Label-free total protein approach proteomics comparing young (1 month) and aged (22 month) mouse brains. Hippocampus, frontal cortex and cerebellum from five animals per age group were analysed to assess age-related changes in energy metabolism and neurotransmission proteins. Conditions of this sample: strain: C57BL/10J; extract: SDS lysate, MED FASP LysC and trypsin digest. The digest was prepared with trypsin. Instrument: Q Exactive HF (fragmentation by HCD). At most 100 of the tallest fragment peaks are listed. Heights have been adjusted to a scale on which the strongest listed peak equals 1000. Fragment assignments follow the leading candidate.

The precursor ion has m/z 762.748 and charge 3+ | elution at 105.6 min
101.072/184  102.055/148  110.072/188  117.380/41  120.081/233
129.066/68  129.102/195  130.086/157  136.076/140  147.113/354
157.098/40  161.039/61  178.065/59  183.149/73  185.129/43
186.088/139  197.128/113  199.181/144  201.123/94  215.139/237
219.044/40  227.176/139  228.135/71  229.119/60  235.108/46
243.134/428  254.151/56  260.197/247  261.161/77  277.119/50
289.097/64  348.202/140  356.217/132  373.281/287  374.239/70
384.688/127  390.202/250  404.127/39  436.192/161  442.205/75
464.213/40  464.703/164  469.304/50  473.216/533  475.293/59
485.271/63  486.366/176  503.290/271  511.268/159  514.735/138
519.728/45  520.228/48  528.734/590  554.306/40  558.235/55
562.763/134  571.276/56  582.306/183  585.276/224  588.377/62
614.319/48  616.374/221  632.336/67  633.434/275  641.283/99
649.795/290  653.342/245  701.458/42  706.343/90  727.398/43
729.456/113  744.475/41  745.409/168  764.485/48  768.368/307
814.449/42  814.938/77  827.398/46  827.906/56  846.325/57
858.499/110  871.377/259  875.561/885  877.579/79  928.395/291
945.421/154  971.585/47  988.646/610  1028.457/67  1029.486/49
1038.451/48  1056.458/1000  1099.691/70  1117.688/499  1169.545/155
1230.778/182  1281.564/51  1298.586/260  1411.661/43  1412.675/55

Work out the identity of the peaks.
147.113 = y1, 260.197 = y2, 373.281 = y3, 486.366 = y4, 633.434 = y5, 875.561 = y7, 988.646 = y8, 1117.688 = y9, 1230.778 = y10, 348.202 = b3, 511.268 = b4, 582.306 = b5, 653.342 = b6, 768.368 = b7, 384.688 = b7++, 871.377 = b8, 436.192 = b8++, 928.395 = b9, 464.703 = b9++, 1056.458 = b10, 528.734 = b10++, 1169.545 = b11, 585.276 = b11++, 1298.586 = b12, 649.795 = b12++, 1411.661 = b13, 706.343 = b13++, 827.398 = b15++, 129.102 = y1-H2O, 130.086 = y1-NH3, 1038.451 = b10-H2O, 519.728 = b10-H2O++, 1281.564 = b12-NH3, 641.283 = b12-NH3++, 183.149 = a2, 554.306 = a5, 1028.457 = a10, 161.039 = int. CG, 186.088 = int. GQ, 199.181 = int. IL-CO, 215.139 = int. LE-CO, 219.044 = int. DC, 227.176 = int. IL, 235.108 = int. YA, 243.134 = int. LE, 261.161 = int. FL, 277.119 = int. EF, 289.097 = int. CGQ, 356.217 = int. LEI, 390.202 = int. LEF, 404.127 = int. DCGQ, 469.304 = int. LEIL, 503.290 = int. ILEF, 101.072 = Imm-Q, 102.055 = Imm-E, 110.072 = Imm-H, 120.081 = Imm-F, 136.076 = Imm-Y, 520.228 = b10-H2O++ iso1, 827.906 = b15++ iso1, 1412.675 = b13 iso1

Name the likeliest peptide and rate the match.
1. PLHYAADCGQLEILEFLLLK, probability 99%